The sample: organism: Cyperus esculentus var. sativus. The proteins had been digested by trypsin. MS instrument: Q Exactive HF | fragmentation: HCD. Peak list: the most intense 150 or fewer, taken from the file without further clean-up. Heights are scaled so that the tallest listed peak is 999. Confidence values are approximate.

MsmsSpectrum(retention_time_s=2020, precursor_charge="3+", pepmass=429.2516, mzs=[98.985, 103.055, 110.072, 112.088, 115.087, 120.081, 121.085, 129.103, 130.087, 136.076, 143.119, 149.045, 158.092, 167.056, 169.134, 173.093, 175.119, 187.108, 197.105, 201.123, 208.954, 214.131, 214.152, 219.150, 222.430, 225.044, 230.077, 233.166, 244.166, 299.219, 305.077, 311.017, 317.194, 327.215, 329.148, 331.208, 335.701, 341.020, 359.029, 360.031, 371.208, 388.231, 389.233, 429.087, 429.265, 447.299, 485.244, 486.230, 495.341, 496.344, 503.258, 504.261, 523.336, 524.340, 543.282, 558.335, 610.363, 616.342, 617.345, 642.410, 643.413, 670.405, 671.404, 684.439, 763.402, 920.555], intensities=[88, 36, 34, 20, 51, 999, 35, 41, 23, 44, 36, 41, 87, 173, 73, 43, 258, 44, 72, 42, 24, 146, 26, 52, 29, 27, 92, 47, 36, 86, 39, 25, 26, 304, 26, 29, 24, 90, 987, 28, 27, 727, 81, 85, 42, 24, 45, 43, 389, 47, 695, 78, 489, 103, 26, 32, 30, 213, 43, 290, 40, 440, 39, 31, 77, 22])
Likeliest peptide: GRLPVFLDGGVR
ID confidence: 0.50
Runners-up: GRIPVFLDGGVR (0.50)
Peak labels under the best match: {"120.081": "imm. F", "388.231": "y4", "503.258": "y5", "523.336": "b5", "670.405": "b6", "495.341": "a5", "327.215": "b3", "642.410": "a6", "175.119": "y1", "616.342": "y6", "214.131": "b2", "524.340": "b5 isotope", "230.077": "int DGG", "158.092": "y1-NH3", "299.219": "a3", "389.233": "y4 isotope", "504.261": "y5 isotope", "197.105": "b2-NH3", "496.344": "a5 isotope", "485.244": "y5-H2O", "617.345": "y6 isotope", "486.230": "y5-NH3", "643.413": "a6 isotope", "671.404": "b6 isotope", "121.085": "imm. F isotope", "331.208": "y3", "371.208": "y4-NH3", "329.148": "int DGGV", "112.088": "imm. R-NH3"}